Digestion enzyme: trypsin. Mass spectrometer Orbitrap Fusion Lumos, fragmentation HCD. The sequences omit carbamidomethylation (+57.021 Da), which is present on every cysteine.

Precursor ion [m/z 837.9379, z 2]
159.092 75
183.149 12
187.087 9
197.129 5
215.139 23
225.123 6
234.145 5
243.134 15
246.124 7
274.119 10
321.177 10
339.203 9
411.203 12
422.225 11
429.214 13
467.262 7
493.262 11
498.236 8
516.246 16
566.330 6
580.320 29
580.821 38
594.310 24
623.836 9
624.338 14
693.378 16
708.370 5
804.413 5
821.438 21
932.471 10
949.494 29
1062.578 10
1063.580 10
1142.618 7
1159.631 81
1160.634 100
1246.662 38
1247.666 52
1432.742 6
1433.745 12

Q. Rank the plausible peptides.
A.
  ELWSPIQQVTATSSK	99%

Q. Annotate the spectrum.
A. 1160.634 is y11 M+1 | 1159.631 is y11 | 159.092 is Imm-W | 1247.666 is y12 M+1 | 580.821 is y11^2 M+1 | 1246.662 is y12 | 580.320 is y11^2 | 949.494 is y9 | 594.310 is y6 | 215.139 is a2 | 821.438 is y8 | 516.246 is b4 | 693.378 is y7 | 243.134 is b2 | 624.338 is y12^2 M+1 | 429.214 is b3 | 411.203 is b3-18 | 422.225 is y4 | 493.262 is y5 | 1063.580 is y10 M+1 | 321.177 is y3 | 932.471 is y9-17 | 1062.578 is y10 | 274.119 is internal WS | 623.836 is y12^2 | 339.203 is internal PIQ | 498.236 is b4-18 | 467.262 is internal PIQQ | 246.124 is internal WS-28 | 566.330 is internal PIQQV | 225.123 is b2-18 | 1432.742 is y13 | 234.145 is y2 | 708.370 is b6-18 | 804.413 is y8-17

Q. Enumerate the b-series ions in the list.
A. b2, b3 and b4.

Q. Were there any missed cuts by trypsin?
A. Count: 0.

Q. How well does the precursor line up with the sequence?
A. We calculate m/z 837.9385, so the error is -0.7 ppm.

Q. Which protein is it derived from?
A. MRN complex-interacting protein (MRNIP, Q6NTE8, Homo sapiens), residues 214 to 228.